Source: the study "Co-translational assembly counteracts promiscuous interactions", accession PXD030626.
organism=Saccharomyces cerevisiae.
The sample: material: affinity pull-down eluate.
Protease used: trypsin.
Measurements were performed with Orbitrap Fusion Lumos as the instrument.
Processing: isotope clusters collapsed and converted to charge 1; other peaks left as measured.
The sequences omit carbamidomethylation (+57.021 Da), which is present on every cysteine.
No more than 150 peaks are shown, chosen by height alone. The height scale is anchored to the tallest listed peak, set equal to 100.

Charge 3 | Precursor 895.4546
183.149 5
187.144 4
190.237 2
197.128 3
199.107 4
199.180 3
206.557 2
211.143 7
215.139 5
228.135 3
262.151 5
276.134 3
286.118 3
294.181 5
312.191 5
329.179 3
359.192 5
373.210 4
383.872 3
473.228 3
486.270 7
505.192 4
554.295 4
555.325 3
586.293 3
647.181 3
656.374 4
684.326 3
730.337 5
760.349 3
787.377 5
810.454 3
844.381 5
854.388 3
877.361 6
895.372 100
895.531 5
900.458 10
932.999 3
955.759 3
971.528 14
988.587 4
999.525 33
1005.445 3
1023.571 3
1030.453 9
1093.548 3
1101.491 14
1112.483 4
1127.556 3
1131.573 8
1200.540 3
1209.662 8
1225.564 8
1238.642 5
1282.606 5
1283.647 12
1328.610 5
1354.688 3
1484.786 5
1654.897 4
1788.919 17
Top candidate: RIGMAEEIVPLFQVAWNDAANPDK (99%)
Formula: C120H186N32O36S; Precursor error: -0.3 ppm; Backbone bonds with an ion: 12 of 23; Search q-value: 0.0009; Organism: Saccharomyces cerevisiae; Specificity: one end was not made by the enzyme; Order not fixed by the main ion series: R1-E7, P10-L11, D18-A20, P22-K24
Fragment matches: 359.192 y3, 473.228 y4, 486.270 int PLFQ, 656.374 int PLFQVA, 730.337 y7, 787.377 b7, 844.381 y8, 900.458 b8, 971.528 a9, 999.525 b9, 1030.453 y9, 1101.491 y10, 1200.540 y11, 1209.662 b11, 1328.610 y12, 1484.786 b13, 1654.897 b15